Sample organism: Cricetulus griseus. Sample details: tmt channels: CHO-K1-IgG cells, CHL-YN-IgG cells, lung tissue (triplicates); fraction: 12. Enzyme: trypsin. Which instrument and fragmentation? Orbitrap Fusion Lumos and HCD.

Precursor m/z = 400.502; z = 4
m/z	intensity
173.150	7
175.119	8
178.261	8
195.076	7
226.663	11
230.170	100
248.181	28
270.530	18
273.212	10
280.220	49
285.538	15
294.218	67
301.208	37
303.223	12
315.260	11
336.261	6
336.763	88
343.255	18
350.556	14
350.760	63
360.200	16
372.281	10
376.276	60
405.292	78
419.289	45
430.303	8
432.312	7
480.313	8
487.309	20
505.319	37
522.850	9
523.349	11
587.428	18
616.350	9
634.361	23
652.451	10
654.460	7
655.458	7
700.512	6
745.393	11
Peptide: [TMT6plex]-K[TMT6plex]LHQEEK[TMT6plex]
Posterior probability: 99%
Next best: none
PTMs: a TMT 6/10/11-plex tag on the N-terminus, a TMT 6/10/11-plex tag on K1 and a TMT 6/10/11-plex tag on K7; Theoretical neutral mass: 1597.9760 Da; Matched intensity: 47%; Backbone bonds with an ion: 6 of 6; Order not fixed by the main ion series: none
Fragment annotation: y1 = 376.276, y2 = 505.319, y3 = 634.361, b1 = 587.428, b1 2+ = 294.218, b2 = 700.512, b2 2+ = 350.760, b3 2+ = 419.289, y2-H2O = 487.309, y3-H2O = 616.350, y4-NH3 = 745.393, intact tag = 230.170